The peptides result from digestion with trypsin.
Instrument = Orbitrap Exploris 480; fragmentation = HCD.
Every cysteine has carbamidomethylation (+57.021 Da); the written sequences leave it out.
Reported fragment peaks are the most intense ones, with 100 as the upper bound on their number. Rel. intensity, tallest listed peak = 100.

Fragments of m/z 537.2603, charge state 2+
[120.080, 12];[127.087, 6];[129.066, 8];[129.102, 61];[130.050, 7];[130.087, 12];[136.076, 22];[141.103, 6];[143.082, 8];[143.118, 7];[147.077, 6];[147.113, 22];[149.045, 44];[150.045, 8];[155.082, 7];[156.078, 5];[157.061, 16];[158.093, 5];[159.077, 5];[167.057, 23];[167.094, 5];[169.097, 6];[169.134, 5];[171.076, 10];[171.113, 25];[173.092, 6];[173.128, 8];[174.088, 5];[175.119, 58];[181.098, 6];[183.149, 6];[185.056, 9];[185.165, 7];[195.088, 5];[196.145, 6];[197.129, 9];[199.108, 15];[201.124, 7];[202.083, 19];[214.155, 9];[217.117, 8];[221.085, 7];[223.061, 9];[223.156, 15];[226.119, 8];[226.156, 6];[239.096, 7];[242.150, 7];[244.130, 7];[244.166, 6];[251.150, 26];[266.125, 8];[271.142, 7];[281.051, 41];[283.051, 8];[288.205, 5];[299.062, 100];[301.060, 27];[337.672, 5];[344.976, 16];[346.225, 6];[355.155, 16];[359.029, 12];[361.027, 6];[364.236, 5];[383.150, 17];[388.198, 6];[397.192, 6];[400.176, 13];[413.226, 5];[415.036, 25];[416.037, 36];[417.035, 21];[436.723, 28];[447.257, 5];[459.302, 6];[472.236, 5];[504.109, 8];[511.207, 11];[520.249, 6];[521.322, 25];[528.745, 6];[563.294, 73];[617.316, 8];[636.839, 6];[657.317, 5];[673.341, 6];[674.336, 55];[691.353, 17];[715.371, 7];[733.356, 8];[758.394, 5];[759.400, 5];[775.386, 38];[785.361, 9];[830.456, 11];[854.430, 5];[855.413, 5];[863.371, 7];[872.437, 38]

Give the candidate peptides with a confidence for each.
1) SNPTGGFHTR	very strong

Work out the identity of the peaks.
* 120.08 = imm(F)
* 158.09 = y1-NH3
* 174.09 = a2
* 175.12 = y1
* 185.06 = b2-NH3
* 202.08 = b2
* 271.14 = a3
* 337.67 = y6²⁺
* 388.20 = y7²⁺
* 413.23 = y3
* 436.72 = y8²⁺
* 528.75 = precursor-NH3²⁺
* 617.32 = y5
* 657.32 = y6-NH3
* 674.34 = y6
* 775.39 = y7
* 854.43 = y8-H2O
* 855.41 = y8-NH3
* 872.44 = y8

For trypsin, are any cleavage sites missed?
No missed sites.